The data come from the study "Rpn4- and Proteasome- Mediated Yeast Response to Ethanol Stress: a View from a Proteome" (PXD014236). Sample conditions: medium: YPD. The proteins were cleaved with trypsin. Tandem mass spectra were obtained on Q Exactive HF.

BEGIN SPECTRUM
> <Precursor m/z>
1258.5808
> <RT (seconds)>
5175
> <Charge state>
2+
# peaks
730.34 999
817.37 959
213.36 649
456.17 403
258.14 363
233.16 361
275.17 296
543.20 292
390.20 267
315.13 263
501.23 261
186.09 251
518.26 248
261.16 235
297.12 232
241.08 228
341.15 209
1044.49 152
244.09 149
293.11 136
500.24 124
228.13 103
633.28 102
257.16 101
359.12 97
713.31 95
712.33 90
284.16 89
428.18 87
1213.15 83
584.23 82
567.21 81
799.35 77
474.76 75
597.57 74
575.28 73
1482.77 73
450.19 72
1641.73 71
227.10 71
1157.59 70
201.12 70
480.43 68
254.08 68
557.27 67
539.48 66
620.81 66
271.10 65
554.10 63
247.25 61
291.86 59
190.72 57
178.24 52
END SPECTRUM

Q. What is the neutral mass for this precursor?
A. The calculation (m/z − 1.00728) × 2 returns 2515.147 Da.

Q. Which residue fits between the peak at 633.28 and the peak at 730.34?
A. Difference 97.06, in line with proline (P) (residue mass 97.05).

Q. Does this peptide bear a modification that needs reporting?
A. Nope.

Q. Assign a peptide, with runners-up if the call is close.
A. FLEGQEYYEEALNISPDQDQK (confidence 0.99)

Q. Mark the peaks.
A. 275.17 -> y2 +QK | 518.26 -> y4 +QD | 633.28 -> y5 +D | 730.34 -> y6 +P | 817.37 -> y7 +S | 1044.49 -> y9 +NI | 1157.59 -> y10 +L | 261.16 -> b2 +FL | 390.20 -> b3 +E | 575.28 -> b5 +GQ | 257.16 -> y2-H2O | 258.14 -> y2-NH3 | 500.24 -> y4-H2O | 501.23 -> y4-NH3 | 712.33 -> y6-H2O | 713.31 -> y6-NH3 | 799.35 -> y7-H2O | 557.27 -> b5-H2O | 233.16 -> a2 | 186.09 -> internal GQ | 201.12 -> internal IS | 228.13 -> internal LN | 244.09 -> internal DQ | 293.11 -> internal EY | 297.12 -> internal EGQ-H2O | 315.13 -> internal EGQ | 341.15 -> internal PDQ | 359.12 -> internal DQD | 428.18 -> internal SPDQ | 456.17 -> internal PDQD | 584.23 -> internal QEYY

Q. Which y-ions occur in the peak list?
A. y2, y4, y5, y6, y7, y9 and y10.

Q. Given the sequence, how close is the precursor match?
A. The error is +3.2 ppm relative to the theoretical m/z of 1258.5768.

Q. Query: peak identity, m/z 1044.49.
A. The peak at m/z 1044.49 comes from y9, that is, the last 9 residues (NISPDQDQK), charge 1+.

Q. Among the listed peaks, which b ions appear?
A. b2, b3 and b5.